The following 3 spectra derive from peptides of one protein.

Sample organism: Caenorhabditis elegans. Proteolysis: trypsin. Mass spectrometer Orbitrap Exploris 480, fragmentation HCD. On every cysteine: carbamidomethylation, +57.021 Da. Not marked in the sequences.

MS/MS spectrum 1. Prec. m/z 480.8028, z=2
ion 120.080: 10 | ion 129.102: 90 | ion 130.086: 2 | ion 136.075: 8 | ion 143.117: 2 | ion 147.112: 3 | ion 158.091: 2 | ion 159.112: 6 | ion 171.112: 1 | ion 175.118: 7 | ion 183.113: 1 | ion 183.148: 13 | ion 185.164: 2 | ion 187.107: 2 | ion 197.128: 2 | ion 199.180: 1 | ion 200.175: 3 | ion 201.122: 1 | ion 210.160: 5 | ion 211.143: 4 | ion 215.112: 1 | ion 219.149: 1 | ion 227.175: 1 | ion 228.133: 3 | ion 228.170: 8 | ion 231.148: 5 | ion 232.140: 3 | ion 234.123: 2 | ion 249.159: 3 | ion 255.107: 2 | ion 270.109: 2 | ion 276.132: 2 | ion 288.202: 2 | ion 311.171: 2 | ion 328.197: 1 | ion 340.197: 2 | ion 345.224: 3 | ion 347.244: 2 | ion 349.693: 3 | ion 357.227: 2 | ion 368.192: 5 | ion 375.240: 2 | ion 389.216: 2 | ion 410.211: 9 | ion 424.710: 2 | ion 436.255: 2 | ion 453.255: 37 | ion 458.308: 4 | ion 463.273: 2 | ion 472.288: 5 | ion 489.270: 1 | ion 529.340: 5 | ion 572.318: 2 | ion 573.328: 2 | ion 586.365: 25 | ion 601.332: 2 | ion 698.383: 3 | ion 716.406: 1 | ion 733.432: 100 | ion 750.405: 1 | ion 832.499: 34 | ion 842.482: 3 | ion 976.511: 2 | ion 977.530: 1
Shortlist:
#1 KVFGAILGR [confident]
Peaks accounted for: 175.118 [y1], 232.140 [y2], 345.224 [y3], 458.308 [y4], 529.340 [y5], 586.365 [y6], 733.432 [y7], 832.499 [y8], 228.170 [b2], 375.240 [b3], 158.091 [y1-NH3], 215.112 [y2-NH3], 328.197 [y3-NH3], 716.406 [y7-NH3], 210.160 [b2-H2O], 211.143 [b2-NH3], 357.227 [b3-H2O], 200.175 [a2], 347.244 [a3], 472.288 [parent-NH3²⁺], 143.117 [LG-CO internal], 171.112 [LG internal], 199.180 [IL-CO internal], 227.175 [IL internal], 276.132 [FGA internal], 389.216 [FGAI internal], 120.080 [immonium F]

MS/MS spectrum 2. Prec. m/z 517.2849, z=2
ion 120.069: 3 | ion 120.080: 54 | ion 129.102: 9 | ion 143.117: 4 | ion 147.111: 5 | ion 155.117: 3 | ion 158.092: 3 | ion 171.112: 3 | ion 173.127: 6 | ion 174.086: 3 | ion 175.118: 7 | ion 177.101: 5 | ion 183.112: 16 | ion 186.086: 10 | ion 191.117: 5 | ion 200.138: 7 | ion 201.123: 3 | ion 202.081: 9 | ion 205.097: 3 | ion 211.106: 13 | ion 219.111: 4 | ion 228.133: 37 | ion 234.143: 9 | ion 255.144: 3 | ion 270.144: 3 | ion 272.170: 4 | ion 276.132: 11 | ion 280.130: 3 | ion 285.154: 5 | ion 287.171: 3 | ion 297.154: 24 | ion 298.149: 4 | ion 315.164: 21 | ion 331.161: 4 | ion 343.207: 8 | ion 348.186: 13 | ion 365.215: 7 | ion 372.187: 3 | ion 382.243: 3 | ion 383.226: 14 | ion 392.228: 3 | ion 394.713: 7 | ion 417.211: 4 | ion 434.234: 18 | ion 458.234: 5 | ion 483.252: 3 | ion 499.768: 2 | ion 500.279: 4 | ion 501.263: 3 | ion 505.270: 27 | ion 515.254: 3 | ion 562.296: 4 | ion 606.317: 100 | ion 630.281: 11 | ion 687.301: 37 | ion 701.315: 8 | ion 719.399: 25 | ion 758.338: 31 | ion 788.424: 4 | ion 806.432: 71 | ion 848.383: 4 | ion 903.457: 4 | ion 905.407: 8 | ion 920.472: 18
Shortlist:
#1 LNSITAGTTR [confident]
Peaks accounted for: 175.118 [y1], 434.234 [y4], 505.270 [y5], 606.317 [y6], 719.399 [y7], 806.432 [y8], 920.472 [y9], 228.133 [b2], 315.164 [b3], 158.092 [y1-NH3], 417.211 [y4-NH3], 788.424 [y8-H2O], 394.713 [y8-H2O²⁺], 211.106 [b2-NH3], 297.154 [b3-H2O], 200.138 [a2], 287.171 [a3], 173.127 [SI-CO internal], 174.086 [NS-CO internal], 183.112 [SI-H2O internal], 201.123 [SI internal], 202.081 [NS internal], 331.161 [TAGT internal]

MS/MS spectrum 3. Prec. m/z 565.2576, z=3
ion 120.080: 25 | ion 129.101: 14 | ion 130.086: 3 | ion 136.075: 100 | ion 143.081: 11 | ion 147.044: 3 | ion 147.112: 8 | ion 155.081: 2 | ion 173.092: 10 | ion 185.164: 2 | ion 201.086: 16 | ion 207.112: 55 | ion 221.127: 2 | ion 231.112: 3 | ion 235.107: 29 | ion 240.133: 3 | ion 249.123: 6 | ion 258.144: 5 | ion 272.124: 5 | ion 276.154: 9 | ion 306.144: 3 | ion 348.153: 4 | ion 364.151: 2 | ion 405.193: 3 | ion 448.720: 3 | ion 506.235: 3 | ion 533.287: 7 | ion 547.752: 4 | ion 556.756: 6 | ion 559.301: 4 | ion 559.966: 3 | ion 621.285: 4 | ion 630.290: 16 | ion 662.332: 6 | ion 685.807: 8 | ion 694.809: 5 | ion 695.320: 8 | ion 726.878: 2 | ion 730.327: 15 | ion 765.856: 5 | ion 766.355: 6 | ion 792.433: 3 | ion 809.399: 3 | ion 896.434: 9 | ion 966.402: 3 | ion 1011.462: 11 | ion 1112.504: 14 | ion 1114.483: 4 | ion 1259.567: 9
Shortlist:
#1 YAAEFTDSFEKEEK [confident]
Peaks accounted for: 147.112 [y1], 276.154 [y2], 405.193 [y3], 533.287 [y4], 662.332 [y5], 809.399 [y6], 896.434 [y7], 448.720 [y7²⁺], 1011.462 [y8], 506.235 [y8²⁺], 1112.504 [y9], 556.756 [y9²⁺], 1259.567 [y10], 630.290 [y10²⁺], 694.809 [y11²⁺], 730.327 [y12²⁺], 765.856 [y13²⁺], 235.107 [b2], 306.144 [b3], 129.101 [y1-H2O], 130.086 [y1-NH3], 258.144 [y2-H2O], 547.752 [y9-H2O²⁺], 621.285 [y10-H2O²⁺], 685.807 [y11-H2O²⁺], 207.112 [a2], 143.081 [AA internal], 173.092 [AE-CO internal], 201.086 [AE internal], 221.127 [FT-CO internal], 231.112 [FT-H2O internal], 249.123 [FT internal], 272.124 [AAE internal], 348.153 [AEF internal], 364.151 [FTD internal], 120.080 [immonium F], 136.075 [immonium Y], 766.355 [y13²⁺ M+1]

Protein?
COP9 signalosome complex subunit 6 (csn-6, Q95PZ0).

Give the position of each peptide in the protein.
KVFGAILGR (41-49), LNSITAGTTR (141-150), YAAEFTDSFEKEEK (258-271).

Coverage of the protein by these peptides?
33 out of 426 residues (8%).